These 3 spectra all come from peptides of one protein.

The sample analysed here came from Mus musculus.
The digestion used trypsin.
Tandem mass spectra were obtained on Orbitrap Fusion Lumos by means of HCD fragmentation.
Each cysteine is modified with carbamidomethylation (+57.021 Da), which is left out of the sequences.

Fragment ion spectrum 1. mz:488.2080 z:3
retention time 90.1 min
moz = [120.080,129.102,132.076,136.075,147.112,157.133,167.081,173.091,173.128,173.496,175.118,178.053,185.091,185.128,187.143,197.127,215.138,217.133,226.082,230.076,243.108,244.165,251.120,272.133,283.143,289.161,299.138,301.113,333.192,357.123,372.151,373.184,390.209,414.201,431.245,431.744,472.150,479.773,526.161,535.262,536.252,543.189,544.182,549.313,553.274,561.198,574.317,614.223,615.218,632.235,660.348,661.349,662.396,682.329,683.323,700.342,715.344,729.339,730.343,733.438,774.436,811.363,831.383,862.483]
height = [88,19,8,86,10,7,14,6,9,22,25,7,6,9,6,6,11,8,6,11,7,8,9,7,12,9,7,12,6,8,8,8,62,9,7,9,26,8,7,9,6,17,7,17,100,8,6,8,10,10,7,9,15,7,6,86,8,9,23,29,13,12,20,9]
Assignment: EMNDAAMFYTNR
Probability: 99%
Peak identities:
mz,ion
553.274,y4
120.080,imm. F
136.075,imm. Y
700.342,y5
390.209,y3
472.150,b4-18
175.118,y1
831.383,y6
543.189,b5-18
301.113,int NDA
230.076,int ND
632.235,b6
289.161,y2
535.262,y4-18
373.184,y3-17
372.151,int NDAA
357.123,b3-18
561.198,b5
614.223,b6-18
682.329,y5-18
272.133,y2-17
536.252,y4-17

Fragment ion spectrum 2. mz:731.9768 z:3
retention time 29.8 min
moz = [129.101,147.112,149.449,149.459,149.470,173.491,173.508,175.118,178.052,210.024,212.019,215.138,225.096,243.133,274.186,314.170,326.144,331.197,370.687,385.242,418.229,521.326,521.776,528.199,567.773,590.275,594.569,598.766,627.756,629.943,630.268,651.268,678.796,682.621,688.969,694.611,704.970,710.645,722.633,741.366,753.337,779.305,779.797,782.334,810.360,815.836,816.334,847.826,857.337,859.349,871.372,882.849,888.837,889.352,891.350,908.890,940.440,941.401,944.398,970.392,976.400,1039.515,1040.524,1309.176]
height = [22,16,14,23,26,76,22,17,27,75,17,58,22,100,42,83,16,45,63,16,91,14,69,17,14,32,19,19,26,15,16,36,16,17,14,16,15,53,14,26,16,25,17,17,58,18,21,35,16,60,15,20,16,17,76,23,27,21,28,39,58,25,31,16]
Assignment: LEAVSHTSDM(ox)HCGYGDSPSK
Probability: 99%
Peak identities:
mz,ion
243.133,b2
418.229,y4
314.170,b3
891.350,y16^2+
859.349,y16-64^2+
976.400,y18^2+
215.138,a2
810.360,y8
710.645,precursor-64^3+
331.197,y3
970.392,y9
651.268,y18^3+
847.826,y15^2+
590.275,y6
944.398,y18-64^2+
940.440,b9
627.756,y11^2+
779.305,y14^2+
225.096,int SH
129.101,y1-18
147.112,y1
326.144,int SHT
753.337,y7
888.837,b16^2+

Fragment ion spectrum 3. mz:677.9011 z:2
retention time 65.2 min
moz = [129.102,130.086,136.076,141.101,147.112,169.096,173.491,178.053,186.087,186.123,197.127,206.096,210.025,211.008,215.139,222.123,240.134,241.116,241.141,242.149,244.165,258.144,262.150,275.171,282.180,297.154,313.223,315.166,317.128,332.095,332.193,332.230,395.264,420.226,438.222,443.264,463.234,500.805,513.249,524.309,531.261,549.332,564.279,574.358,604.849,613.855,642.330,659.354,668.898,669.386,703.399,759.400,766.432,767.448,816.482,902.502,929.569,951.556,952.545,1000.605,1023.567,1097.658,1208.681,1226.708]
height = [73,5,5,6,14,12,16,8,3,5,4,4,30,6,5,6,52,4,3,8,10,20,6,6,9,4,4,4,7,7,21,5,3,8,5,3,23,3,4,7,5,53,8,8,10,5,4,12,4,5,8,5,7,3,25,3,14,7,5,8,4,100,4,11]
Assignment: KEPALLELEGKK
Probability: 99%
Peak identities:
mz,ion
1097.658,y10
129.102,y1-18
549.332,y10^2+
240.134,b2-18
816.482,y7
258.144,b2
929.569,y8
147.112,y1
169.096,int PA
1226.708,y11
604.849,b11^2+
282.180,int PAL
574.358,y5
703.399,y6
1000.605,y9
524.309,int PALLE
141.101,int PA-28
613.855,y11^2+
669.386,precursor-17^2+
130.086,y1-17
186.123,int GK
332.230,y3
1208.681,b11
241.116,b2-17
668.898,precursor-18^2+
1023.567,b9
315.166,int EGK
297.154,int EGK-18
395.264,int PALL
500.805,y9^2+
443.264,y4-18

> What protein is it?
Adenylyl cyclase-associated protein 1 (Cap1, P40124).

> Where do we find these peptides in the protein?
LEAVSHTSDMHCGYGDSPSK (18-37), EMNDAAMFYTNR (155-166), KEPALLELEGKK (316-327).

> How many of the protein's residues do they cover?
covered=44; length=474 residues; coverage=9%